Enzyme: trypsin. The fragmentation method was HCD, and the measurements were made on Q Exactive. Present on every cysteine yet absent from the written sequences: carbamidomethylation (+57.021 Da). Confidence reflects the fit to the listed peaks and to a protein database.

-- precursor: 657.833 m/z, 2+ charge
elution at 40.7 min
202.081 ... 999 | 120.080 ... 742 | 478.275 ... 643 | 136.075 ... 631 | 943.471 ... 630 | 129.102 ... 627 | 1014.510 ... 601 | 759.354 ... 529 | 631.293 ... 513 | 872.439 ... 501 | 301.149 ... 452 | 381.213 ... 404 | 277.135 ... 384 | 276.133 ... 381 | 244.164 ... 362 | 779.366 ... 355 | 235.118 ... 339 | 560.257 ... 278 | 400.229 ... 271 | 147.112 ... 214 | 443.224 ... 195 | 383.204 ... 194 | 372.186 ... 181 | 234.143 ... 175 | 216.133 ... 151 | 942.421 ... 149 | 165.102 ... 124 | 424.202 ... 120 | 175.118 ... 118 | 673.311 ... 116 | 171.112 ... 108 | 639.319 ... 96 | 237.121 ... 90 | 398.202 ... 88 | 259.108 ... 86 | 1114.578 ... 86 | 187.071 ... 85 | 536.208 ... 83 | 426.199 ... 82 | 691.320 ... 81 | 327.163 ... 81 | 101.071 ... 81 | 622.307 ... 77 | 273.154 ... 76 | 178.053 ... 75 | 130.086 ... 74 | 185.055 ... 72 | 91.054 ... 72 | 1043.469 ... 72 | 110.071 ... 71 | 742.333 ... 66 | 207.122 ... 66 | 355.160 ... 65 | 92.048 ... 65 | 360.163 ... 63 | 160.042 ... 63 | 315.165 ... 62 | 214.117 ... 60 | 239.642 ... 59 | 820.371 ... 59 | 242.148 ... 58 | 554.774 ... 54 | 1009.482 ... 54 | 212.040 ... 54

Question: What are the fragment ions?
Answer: 175.12 = y1 +R | 400.23 = y3 +PQ | 560.26 = y4 +C | 631.29 = y5 +A | 759.35 = y6 +Q | 872.44 = y7 +L | 943.47 = y8 +A | 1014.51 = y9 +A | 202.08 = b2 +SN | 301.15 = b3 +V | 372.19 = b4 +A | 443.22 = b5 +A | 383.20 = y3-NH3 | 742.33 = y6-NH3 | 185.06 = b2-NH3 | 355.16 = b4-NH3 | 426.20 = b5-NH3 | 273.15 = a3 | 171.11 = internal VA | 214.12 = internal NV | 242.15 = internal LQ | 101.07 = imm(Q)

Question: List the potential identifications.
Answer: SNVAALQACPQR 99%

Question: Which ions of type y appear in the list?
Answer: y1, y3, y4, y5, y6, y7, y8 and y9.

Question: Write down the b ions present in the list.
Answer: b2, b3, b4 and b5.